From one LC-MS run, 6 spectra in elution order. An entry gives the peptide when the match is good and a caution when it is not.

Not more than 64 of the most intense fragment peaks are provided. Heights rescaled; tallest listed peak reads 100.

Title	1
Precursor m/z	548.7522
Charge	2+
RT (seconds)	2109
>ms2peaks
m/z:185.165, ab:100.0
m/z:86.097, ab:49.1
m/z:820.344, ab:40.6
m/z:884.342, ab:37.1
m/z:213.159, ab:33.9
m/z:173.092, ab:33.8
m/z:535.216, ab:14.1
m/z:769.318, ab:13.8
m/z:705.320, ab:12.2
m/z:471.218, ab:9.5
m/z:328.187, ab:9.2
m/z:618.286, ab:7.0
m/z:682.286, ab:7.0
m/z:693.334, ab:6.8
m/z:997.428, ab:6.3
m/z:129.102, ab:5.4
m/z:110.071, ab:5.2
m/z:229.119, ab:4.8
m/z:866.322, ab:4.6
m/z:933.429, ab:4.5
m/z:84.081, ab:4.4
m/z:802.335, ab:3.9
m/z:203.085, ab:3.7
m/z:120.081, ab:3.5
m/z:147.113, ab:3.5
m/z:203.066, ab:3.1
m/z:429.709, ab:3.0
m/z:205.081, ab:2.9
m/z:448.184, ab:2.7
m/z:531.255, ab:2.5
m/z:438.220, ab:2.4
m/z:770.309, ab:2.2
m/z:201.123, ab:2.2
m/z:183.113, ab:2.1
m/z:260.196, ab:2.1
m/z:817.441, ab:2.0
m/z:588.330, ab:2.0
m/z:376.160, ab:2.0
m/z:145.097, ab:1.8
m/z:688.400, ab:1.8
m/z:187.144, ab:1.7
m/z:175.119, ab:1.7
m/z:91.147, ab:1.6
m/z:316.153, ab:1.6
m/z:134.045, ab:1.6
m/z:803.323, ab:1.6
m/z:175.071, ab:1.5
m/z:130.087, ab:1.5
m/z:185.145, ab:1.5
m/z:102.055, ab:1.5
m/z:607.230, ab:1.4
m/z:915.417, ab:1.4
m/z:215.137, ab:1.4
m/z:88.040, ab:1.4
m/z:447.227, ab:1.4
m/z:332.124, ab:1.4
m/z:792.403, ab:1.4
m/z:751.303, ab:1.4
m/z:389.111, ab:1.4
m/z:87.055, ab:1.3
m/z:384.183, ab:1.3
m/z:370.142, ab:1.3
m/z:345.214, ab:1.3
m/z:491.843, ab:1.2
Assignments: 147.113: y1, 448.184: y4, 535.216: y5, 682.286: y6, 769.318: y7, 884.342: y8, 997.428: y9, 213.159: b2, 328.187: b3, 129.102: y1-H2O, 130.087: y1-NH3, 471.218: y5-CH4SO, 618.286: y6-CH4SO, 705.320: y7-CH4SO, 751.303: y7-H2O, 376.160: y7-H2O(2+), 820.344: y8-CH4SO, 933.429: y9-CH4SO, 185.165: a2, 175.071: internal DS-CO, 201.123: internal LD-CO, 203.066: internal DS, 229.119: internal LD, 332.124: internal FSN[Ammonia-loss], 389.111: internal SN[Ammonia-loss]GM[Oxidation], 84.081: immonium K-NH3, 86.097: immonium L/I, 88.040: immonium D, 120.081: immonium F
Shortlist: {"VLDSFSN[Ammonia-loss]GM[Oxidation]K": "likely"}
Neutral mass: 1095.490 Da

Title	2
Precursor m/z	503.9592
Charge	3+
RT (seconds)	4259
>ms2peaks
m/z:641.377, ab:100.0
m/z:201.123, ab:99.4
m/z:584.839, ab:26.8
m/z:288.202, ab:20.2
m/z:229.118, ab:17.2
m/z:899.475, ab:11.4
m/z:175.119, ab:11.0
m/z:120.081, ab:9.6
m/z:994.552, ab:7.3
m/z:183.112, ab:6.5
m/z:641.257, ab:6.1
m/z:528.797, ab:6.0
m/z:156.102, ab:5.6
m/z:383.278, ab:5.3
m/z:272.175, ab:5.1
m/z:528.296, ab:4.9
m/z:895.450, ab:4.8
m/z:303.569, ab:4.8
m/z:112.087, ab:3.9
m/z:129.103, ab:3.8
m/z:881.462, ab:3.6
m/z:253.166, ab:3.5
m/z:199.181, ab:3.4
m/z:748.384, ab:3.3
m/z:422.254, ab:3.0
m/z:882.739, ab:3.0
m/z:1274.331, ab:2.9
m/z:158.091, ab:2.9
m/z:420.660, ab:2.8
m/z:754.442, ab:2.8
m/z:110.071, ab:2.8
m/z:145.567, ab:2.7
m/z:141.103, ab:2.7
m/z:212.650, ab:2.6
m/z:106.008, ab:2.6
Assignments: 175.119: y1, 288.202: y2, 899.475: y7, 528.296: y8(2+), 584.839: y9(2+), 641.377: y10(2+), 229.118: b2, 158.091: y1-NH3, 201.123: a2, 383.278: internal LLR, 112.087: immonium R-NH3, 528.797: y8(2+) isotope
Shortlist: {"DILLRPE[Methyl]LEELR": "unlikely", "DILLRPELEE[Methyl]LR": "unlikely", "DILLRPELE[Methyl]ELR": "unlikely"}
The site of the modification is ambiguous.
Source protein: NADH-cytochrome b5 reductase 3 (CYB5R3, P07514); Taxon: Bos taurus; Neutral mass: 1508.856 Da

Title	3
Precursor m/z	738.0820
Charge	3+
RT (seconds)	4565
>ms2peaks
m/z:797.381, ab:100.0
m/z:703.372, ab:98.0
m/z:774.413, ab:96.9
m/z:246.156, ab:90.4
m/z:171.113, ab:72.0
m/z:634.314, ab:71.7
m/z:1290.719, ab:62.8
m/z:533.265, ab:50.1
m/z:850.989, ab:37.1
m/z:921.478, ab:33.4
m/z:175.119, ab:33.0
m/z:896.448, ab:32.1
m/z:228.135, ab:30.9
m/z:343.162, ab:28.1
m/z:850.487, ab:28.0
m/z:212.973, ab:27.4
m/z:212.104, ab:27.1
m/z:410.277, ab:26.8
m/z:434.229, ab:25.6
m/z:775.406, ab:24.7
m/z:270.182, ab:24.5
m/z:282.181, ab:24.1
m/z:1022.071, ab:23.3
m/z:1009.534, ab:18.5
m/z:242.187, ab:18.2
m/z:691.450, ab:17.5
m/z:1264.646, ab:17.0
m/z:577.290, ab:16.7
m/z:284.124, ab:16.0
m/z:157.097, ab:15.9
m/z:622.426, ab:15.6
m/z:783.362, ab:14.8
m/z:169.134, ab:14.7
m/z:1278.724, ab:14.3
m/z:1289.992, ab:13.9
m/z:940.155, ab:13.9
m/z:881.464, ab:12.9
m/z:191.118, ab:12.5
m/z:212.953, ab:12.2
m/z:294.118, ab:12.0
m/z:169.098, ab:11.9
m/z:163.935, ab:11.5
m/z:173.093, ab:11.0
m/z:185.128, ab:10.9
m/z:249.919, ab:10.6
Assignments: 175.119: y1, 577.290: y5, 634.314: y6, 797.381: y7, 896.448: y8, 1009.534: y9, 850.487: y16(2+), 171.113: b2, 270.182: b3, 242.187: a3, 282.181: internal PAL, 284.124: internal DPA, 343.162: internal VQD, 410.277: internal PALK, 850.989: y16(2+) isotope
Shortlist: {"AVVQDPALKPLALVYGE[Methyl]ATSR": "probable"}
Source protein: Carbonic anhydrase 2 (CA2, P00921); Taxon: Bos taurus; Neutral mass: 2211.224 Da

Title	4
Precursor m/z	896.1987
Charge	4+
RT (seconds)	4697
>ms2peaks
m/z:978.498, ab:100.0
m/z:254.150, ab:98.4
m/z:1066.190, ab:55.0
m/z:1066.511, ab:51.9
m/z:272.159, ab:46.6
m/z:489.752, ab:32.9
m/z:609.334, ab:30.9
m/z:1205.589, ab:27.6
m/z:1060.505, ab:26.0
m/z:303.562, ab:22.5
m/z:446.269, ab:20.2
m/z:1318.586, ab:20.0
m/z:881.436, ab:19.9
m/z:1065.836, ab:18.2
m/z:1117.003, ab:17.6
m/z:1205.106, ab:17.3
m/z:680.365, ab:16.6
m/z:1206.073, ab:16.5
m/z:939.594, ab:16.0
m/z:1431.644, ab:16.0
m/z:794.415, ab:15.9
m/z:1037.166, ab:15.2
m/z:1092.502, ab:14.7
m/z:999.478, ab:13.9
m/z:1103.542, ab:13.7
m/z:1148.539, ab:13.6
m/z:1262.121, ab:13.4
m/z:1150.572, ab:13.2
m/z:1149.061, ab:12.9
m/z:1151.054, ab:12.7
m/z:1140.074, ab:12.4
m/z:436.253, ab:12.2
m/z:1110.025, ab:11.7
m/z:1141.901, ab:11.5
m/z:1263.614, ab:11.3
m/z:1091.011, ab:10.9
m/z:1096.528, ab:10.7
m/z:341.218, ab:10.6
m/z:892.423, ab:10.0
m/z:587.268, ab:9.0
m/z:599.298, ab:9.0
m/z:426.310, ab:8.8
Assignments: 446.269: y4, 609.334: y5, 680.365: y6, 794.415: y7, 881.436: y8, 978.498: y9, 489.752: y9(2+), 1206.073: y23(2+), 1066.511: y30(3+), 1141.901: y32(3+), 272.159: b3, 254.150: b3-H2O, 341.218: internal LGGL
Shortlist: {"GTLLSLSEQELLDCDKTDKACLGGLPSNAYSAIR": "probable"}
Source protein: Cathepsin F (CTSF, Q0VCU3); Taxon: Bos taurus; Neutral mass: 3580.766 Da

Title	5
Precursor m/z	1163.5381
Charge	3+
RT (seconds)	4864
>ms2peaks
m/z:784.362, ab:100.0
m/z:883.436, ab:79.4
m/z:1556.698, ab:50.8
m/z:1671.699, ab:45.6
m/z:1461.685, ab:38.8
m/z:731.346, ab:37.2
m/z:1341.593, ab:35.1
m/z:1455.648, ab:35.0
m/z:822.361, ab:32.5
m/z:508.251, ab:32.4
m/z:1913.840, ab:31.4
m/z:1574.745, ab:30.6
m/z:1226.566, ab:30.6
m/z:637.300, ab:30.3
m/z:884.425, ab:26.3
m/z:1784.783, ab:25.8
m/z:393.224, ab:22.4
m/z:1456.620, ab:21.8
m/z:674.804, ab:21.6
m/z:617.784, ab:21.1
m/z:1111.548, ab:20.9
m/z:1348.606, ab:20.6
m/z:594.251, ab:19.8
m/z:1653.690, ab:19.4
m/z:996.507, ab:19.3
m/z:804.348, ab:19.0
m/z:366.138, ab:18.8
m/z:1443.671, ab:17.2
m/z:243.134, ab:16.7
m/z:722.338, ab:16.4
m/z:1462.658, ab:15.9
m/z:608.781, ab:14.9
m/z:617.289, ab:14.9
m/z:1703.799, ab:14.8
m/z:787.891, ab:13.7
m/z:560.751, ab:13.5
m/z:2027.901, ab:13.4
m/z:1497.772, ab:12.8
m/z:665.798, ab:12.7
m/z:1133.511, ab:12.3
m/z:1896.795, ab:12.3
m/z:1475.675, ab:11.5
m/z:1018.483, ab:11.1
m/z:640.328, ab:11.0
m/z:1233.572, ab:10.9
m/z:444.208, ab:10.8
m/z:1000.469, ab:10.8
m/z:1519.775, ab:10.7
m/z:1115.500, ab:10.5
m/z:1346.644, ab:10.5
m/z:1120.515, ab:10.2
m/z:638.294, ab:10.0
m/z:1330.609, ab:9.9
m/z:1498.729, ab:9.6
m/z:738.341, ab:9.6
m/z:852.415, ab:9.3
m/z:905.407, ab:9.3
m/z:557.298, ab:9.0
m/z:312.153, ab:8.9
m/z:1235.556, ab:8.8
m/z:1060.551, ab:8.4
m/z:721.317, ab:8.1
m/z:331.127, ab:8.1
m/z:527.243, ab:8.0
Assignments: 393.224: y3, 508.251: y4, 637.300: y5, 784.362: y6, 883.436: y7, 996.507: y8, 1111.548: y9, 1226.566: y10, 1341.593: y11, 1455.648: y12, 1556.698: y13, 1671.699: y14, 1784.783: y15, 1913.840: y16, 1235.556: y21(2+), 721.317: b6, 822.361: b7, 1018.483: b9, 1133.511: b10, 617.784: b11(2+), 1348.606: b12, 674.804: b12(2+), 1461.685: b13, 731.346: b13(2+), 1574.745: b14, 787.891: b14(2+), 1703.799: b15, 852.415: b15(2+), 1653.690: y14-H2O, 1896.795: y16-NH3, 804.348: b7-H2O, 1000.469: b9-H2O, 1115.500: b10-H2O, 608.781: b11-H2O(2+), 1330.609: b12-H2O, 665.798: b12-H2O(2+), 1443.671: b13-H2O, 722.338: b13-H2O(2+), 243.134: internal IE, 312.153: internal PVD, 331.127: internal DTN, 444.208: internal DTNL, 527.243: internal PVDTN, 594.251: internal PEHET, 640.328: internal PVDTNL
Shortlist: {"EVPEHETPVDTNLIELDTNDDDIVFEDFAR isolated at M+1": "confident"}
Source protein: Beta-arrestin-1 (ARRB1, P17870); Taxon: Bos taurus; Neutral mass: 3487.592 Da (M+1 peak)

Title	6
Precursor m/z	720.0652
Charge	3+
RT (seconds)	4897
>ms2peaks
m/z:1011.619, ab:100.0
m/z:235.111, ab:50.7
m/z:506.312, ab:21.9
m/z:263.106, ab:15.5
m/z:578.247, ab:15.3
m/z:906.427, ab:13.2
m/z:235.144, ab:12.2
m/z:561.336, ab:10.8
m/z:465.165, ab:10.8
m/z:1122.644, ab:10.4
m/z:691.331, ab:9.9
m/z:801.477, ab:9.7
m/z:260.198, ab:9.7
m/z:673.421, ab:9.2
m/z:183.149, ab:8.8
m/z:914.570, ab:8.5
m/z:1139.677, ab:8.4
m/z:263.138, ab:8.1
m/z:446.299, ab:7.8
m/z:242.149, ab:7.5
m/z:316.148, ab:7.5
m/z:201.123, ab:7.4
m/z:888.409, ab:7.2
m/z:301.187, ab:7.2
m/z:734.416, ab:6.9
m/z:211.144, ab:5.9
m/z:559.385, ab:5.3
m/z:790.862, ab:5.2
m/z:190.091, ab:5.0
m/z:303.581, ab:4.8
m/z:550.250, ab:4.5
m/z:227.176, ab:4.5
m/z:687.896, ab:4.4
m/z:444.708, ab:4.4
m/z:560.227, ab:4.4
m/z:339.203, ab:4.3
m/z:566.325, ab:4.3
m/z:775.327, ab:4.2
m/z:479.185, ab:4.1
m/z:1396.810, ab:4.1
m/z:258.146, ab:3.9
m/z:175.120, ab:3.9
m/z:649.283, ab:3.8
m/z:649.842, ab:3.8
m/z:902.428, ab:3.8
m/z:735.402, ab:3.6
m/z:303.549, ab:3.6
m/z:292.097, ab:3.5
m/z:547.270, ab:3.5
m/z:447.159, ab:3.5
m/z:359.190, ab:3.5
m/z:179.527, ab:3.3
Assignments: 260.198: y2, 446.299: y4, 559.385: y5, 673.421: y6, 801.477: y7, 914.570: y8, 1011.619: y9, 506.312: y9(2+), 1139.677: y10, 1396.810: y13, 734.416: y14(2+), 263.106: b2, 465.165: b4, 578.247: b5, 691.331: b6, 906.427: b9, 1122.644: y10-NH3, 561.336: y10-H2O(2+), 447.159: b4-H2O, 888.409: b9-H2O, 235.111: a2, 550.250: a5, 183.149: internal PL-CO, 201.123: internal LS, 211.144: internal PL, 227.176: internal LI, 242.149: internal IQ, 258.146: internal SGI, 316.148: internal SDL, 339.203: internal IQP, 566.325: internal PLQNL
Shortlist: {"M[Dioxidation]VSDLIASGIQPLQNLSVLK": "probable"}
Source protein: Maleylacetoacetate isomerase (GSTZ1, A0AAA9TXU3); Taxon: Bos taurus; Neutral mass: 2157.174 Da

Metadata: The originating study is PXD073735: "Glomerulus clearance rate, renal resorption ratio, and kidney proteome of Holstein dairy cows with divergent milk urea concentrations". Sampled organism(s): Bos taurus. Experimental condition: strain: German Holstein; material: kidney cortex and medulla; medium: total mixed ration, 15% crude protein. The digestion used trypsin. Acquired on Q Exactive HF.